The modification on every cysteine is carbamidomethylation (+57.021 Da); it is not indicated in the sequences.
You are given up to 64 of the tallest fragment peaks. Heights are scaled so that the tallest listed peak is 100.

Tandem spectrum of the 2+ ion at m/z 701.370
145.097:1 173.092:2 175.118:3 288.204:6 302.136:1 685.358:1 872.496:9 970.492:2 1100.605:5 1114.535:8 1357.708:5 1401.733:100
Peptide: TAELDAVREELR
Match probability: 90%
Runners-up: none in contention
Molecular formula: C58H100N18O22
Monoisotopic mass: 1400.7260 Da
Explained intensity: 96%
Cleavages seen: 5 of 11
Protein match: Uncharacterized protein LOC113494126 isoform X1 (LOC113494126, A0A7E5VIJ3)
Position in protein: 6070-6081
Species: Trichoplusia ni
Observed mass: 1400.725 Da
Residues whose order the peaks leave open: T1-A2, L4-D5, A6-E10
Marked peaks:
175.118,y1 +R
288.204,y2 +L
872.496,y7
1100.605,y9 +LD
173.092,b2 +TA
302.136,b3 +E
1114.535,b10
685.358,y5-NH3
970.492,y8-NH3
145.097,a2
1401.733,parent

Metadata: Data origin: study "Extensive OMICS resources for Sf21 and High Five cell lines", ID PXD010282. The study's record names Spodoptera frugiperda and Trichoplusia ni. Experimental condition: strain: High Five; material: cells; extract: tryptic peptides, high pH reversed-phase prefractionated; method: MaxQuant Andromeda peak list, HCD FTMS. Protein digestion was performed with trypsin. Peaks come from MaxQuant's processed lists, in which most multiply charged fragments are given as 1+.